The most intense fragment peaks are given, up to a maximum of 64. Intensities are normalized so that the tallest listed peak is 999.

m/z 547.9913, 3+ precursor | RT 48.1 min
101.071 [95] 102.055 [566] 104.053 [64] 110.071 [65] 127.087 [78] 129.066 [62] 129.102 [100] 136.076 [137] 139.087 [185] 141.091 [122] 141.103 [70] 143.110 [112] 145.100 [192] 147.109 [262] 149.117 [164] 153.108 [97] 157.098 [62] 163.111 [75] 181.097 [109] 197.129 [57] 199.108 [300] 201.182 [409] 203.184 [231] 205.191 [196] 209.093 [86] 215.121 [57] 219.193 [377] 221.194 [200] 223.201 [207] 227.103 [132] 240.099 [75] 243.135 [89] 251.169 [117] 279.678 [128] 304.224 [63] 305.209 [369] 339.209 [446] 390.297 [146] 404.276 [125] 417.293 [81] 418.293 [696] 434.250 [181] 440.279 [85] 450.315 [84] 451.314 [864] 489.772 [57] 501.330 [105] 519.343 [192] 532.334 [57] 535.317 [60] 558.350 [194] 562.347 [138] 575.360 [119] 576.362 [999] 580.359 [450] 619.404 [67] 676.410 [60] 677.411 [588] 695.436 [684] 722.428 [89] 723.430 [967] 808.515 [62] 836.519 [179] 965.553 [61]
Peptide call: (+304.21)-ITGFLEPEK(+304.21) - 99%
Modifications: an iTRAQ 8-plex tag on the N-terminus and an iTRAQ 8-plex tag on K9 | Mass error: -4.8 ppm | Backbone bonds with an ion: 8 of 8 | Observed mass: 1640.952 Da | Stretches of unproven order: none
Peak assignments: 102.055 (imm(E)); 199.108 (int(EP-CO)); 209.093 (int(EP-H2O)); 227.103 (int(EP)); 305.209 (tag ion); 339.209 (y3++); 390.297 (a1); 418.293 (b1); 451.314 (y1); 501.330 (b2-H2O); 519.343 (b2); 558.350 (b3-H2O); 562.347 (y2-H2O); 576.362 (b3); 580.359 (y2); 677.411 (y3); 695.436 (a4); 723.430 (b4); 808.515 (a5); 836.519 (b5); 965.553 (b6)

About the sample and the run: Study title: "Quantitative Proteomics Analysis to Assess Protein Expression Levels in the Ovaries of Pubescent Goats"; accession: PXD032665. The sample derives from Capra hircus. Conditions of this sample: strain: Anhui white goat; material: ovary; itraq mix: prepubertal and pubertal ovaries. Protein digestion was performed with trypsin. Instrument used: Q Exactive HF.